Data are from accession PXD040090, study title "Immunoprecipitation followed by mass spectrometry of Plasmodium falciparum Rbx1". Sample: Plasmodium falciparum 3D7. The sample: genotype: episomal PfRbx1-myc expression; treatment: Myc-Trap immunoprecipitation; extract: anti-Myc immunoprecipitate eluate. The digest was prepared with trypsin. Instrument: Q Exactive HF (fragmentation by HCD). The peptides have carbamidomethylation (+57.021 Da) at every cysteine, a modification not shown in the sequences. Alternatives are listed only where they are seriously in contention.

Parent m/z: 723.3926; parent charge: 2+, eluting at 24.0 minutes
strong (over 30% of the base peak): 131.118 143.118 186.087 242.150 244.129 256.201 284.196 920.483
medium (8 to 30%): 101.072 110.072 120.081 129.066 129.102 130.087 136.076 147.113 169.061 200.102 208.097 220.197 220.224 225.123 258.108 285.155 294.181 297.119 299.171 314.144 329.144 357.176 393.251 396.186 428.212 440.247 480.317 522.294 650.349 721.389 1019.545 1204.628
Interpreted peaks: 242.150 b2 | 920.483 y8 | 129.102 y1-H2O | 294.181 y2 | 147.113 y1 | 721.389 y6 | 299.171 b3 | 120.081 F immonium | 225.123 b2-NH3 | 1204.628 y11 | 1019.545 y9 | 329.144 int(AQE) | 101.072 Q immonium | 314.144 int(QGQ) | 393.251 y3 | 285.155 int(GQV) | 130.087 y1-NH3 | 522.294 y4 | 357.176 int(QEV) | 428.212 int(AQEV) | 650.349 y5
Assignment: IQGQVAQAQEVFK
Reliability: 99%
Runners-up: none in contention
PTMs: none | Chemical formula: C64H104N18O20 | Monoisotopic mass: 1444.7674 Da | Error: +2.2 ppm | Explained intensity: 43% | Bonds covered: 10 of 12 | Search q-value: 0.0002 | From protein: Syntaxin, Qa-SNARE family (PF3D7_1210100, Q8I5U8) | Protein positions: 225-237 | Residues the ladder does not order: I1-Q2, A6-Q7